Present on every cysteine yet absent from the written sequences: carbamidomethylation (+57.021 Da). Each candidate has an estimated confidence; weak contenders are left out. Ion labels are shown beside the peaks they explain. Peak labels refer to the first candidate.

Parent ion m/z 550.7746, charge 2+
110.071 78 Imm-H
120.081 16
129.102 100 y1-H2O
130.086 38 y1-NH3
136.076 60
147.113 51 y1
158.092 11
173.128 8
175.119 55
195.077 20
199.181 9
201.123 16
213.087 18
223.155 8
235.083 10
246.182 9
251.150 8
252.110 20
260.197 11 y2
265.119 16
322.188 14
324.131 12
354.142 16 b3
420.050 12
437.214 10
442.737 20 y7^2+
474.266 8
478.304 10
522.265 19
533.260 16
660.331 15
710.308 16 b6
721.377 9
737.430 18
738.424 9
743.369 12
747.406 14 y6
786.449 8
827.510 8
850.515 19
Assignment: SEHINEMLK
How sure: 99%
PTMs: none; Theoretical neutral mass: 1099.5332 Da; Precursor neutral mass: 1099.535 Da; Order not shown by the fragments: S1-E2, I4-E6

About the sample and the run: Protein cleavage by trypsin. Which instrument and fragmentation? Orbitrap Exploris 480 and HCD.